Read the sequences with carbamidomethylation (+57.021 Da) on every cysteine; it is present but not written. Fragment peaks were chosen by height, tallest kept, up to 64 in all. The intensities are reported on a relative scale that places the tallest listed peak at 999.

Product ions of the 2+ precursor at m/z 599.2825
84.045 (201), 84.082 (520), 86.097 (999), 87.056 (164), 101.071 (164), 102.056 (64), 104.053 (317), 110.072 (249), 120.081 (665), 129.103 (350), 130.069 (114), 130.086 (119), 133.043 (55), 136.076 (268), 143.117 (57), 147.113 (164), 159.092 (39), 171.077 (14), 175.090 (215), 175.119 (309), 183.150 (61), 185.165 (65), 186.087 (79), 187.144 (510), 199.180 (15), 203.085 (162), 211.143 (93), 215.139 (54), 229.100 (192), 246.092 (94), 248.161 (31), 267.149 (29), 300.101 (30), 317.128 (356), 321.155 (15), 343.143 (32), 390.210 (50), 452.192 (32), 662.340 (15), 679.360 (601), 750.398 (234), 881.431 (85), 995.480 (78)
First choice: MANMAPIMYR, 99%
Modifications: none; Molecular formula: C51H84N14O13S3; Calculated mass: 1196.5504 Da; Precursor mass error: +0.0 ppm; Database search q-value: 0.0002; Observed mass: 1196.550 Da
Ion assignments: 86.097 L/I immonium, 87.056 N immonium, 104.053 M immonium, 136.076 Y immonium, 175.090 a2, 175.119 y1, 183.150 internal PI-CO, 186.087 internal AN, 203.085 b2, 211.143 internal PI, 246.092 internal NM, 300.101 b3-NH3, 317.128 b3, 321.155 y2-NH3, 452.192 y3-NH3, 662.340 y5-NH3, 679.360 y5, 750.398 y6, 881.431 y7, 995.480 y8

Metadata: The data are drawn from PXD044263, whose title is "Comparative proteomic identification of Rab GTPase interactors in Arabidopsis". Sample: Arabidopsis thaliana. Sample details: strain: Col-0; material: roots; treatment: naphthyl acetic acid; dose: 5 µM; time: 3 days after treatment (17 days growth); medium: 0.3x Murashige and Skoog, 1% sucrose, liquid; extract: anti-GFP co-immunoprecipitation of crosslinked microsomes. Digestion protease: trypsin. Spectra were acquired on Q Exactive.